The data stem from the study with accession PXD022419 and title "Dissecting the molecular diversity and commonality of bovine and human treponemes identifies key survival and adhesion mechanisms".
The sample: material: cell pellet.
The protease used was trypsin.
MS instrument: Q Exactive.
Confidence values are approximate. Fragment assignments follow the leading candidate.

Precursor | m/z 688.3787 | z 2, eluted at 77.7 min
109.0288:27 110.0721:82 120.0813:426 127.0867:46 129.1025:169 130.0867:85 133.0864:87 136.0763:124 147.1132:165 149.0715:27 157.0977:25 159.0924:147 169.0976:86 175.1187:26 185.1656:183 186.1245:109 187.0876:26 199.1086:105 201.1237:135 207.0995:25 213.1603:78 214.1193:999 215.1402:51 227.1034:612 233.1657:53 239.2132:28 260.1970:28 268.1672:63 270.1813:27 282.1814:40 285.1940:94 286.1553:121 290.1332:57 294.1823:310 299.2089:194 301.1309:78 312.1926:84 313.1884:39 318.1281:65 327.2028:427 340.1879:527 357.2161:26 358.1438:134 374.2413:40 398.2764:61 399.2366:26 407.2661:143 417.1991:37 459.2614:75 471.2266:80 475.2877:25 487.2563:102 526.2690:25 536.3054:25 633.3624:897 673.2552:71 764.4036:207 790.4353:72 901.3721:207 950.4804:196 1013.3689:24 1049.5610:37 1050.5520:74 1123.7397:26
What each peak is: 147.11 -> y1 | 294.18 -> y2 | 407.27 -> y3 | 536.31 -> y4 | 633.36 -> y5 | 764.40 -> y6 | 950.48 -> y7 | 1049.56 -> y8 | 214.12 -> b3 | 327.20 -> b4 | 129.10 -> y1-H2O | 130.09 -> y1-NH3 | 186.12 -> a3 | 299.21 -> a4 | 157.10 -> internal GV | 185.17 -> internal VL-CO | 199.11 -> internal PE-CO | 213.16 -> internal VL | 227.10 -> internal PE | 270.18 -> internal GVL | 286.16 -> internal VW | 290.13 -> internal WM-CO | 318.13 -> internal WM | 340.19 -> internal PEI | 358.14 -> internal MPE | 417.20 -> internal VWM | 471.23 -> internal MPEI | 487.26 -> internal PEIF | 120.08 -> imm(F) | 159.09 -> imm(W)
Likeliest peptide: GGVLVWMPEIFK
Est. probability: 99%
Close rivals: nothing close
Formula: C67H102N14O15S | Calculated monoisotopic mass: 1374.7370 Da | Cleavages seen: 9 of 11
Likely co-fragmented peptide: HYQEDLDFLLSDLTNLK, charge 3, m/z 688.68; its peaks: 260.20 -> y2 | 301.13 -> b2 | 374.24 -> y3 | 475.29 -> y4 | 673.26 -> b5 | 790.44 -> y7 | 901.37 -> b7